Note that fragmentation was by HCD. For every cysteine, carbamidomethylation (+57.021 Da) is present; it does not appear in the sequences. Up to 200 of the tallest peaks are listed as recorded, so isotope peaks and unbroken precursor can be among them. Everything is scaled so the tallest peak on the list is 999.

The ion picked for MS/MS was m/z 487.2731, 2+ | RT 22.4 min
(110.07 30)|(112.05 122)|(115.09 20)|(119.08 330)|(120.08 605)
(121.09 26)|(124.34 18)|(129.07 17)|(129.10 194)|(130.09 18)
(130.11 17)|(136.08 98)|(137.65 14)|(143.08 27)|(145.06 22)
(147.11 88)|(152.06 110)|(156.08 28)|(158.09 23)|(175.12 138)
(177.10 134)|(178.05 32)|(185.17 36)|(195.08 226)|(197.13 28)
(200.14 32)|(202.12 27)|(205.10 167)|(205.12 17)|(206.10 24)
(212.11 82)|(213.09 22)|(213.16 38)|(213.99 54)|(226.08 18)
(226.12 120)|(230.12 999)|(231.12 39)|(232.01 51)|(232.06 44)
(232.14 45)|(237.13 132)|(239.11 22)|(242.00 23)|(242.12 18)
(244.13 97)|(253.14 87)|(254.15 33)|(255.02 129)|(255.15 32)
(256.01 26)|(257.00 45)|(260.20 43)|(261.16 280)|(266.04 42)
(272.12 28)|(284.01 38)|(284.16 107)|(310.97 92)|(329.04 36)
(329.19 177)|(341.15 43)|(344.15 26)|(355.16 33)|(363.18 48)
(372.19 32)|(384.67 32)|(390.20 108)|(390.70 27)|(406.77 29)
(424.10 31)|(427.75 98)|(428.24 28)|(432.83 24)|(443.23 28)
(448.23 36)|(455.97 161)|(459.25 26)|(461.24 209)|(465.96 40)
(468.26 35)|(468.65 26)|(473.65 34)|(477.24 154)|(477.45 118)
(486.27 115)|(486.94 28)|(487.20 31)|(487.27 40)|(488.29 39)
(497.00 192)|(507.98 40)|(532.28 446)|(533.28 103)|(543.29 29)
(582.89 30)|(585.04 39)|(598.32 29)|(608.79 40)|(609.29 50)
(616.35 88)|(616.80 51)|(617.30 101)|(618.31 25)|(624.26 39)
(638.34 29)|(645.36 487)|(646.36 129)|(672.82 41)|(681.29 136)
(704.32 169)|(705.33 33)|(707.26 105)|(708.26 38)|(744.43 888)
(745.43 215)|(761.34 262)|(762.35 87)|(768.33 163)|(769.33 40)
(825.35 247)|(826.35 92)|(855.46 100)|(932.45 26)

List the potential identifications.
TQVLAAENK
Certainty: 0.99

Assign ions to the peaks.
129.10 (y1-H2O) | 130.09 (y1-NH3) | 130.11 (y1-H2O 13C) | 147.11 (y1) | 202.12 (a2) | 212.11 (b2-H2O) | 213.09 (b2-NH3) | 230.12 (b2) | 231.12 (b2 13C) | 244.13 (y2-NH3) | 261.16 (y2) | 272.12 (int(AAE)) | 329.19 (b3) | 372.19 (y3-H2O) | 390.20 (y3) | 427.75 (y8-H2O²⁺) | 443.23 (y4-H2O) | 461.24 (y4) | 487.27 (p²⁺) | 532.28 (y5) | 533.28 (y5 13C) | 645.36 (y6) | 646.36 (y6 13C) | 744.43 (y7) | 745.43 (y7 13C) | 855.46 (y8-NH3)

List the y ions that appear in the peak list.
y1, y2, y3, y4, y5, y6 and y7.

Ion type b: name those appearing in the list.
b2 and b3.

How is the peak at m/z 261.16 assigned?
Identity of m/z 261.16: y2 - the last 2 residues (NK), charge 1+.

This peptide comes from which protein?
Melanoma-associated antigen D2 (MAGED2, Q9UNF1), residues 92 to 100.